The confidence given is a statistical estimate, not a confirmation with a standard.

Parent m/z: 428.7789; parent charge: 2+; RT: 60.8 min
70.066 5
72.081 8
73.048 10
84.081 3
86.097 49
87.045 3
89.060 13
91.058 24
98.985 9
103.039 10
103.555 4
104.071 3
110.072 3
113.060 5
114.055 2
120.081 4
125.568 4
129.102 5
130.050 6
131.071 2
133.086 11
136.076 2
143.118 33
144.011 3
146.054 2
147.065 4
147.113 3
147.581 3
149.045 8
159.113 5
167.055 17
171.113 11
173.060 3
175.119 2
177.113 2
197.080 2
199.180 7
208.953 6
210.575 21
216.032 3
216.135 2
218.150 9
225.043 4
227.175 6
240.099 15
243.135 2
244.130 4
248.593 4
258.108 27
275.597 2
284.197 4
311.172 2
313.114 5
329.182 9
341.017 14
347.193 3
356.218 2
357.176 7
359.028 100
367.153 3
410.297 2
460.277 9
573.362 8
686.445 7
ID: GLLLLEAK
Match probability: 99%
Chemical formula: C40H73N9O11
Mass error: +0.3 ppm
Matched intensity: 27%
Explained peaks: {"147.113": "y1 +K", "218.150": "y2 +A", "347.193": "y3 +E", "460.277": "y4 +L", "573.362": "y5 +L", "686.445": "y6 +L", "171.113": "b2 +GL", "284.197": "b3 +L", "129.102": "y1-H2O", "329.182": "y3-H2O", "143.118": "a2", "356.218": "int(LLE)", "84.081": "immonium K-NH3", "86.097": "immonium L/I"}

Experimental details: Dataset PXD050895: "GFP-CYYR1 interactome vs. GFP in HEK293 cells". Sampled organism(s): Homo sapiens. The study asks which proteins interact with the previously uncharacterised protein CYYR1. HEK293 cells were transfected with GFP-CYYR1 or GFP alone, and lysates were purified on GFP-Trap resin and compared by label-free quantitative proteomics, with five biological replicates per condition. Conditions of this sample: strain: HEK293; material: cell lysate; extract: GFP-Trap affinity pull-down. Digestion: trypsin. Instrument: Q Exactive HF-X, HCD.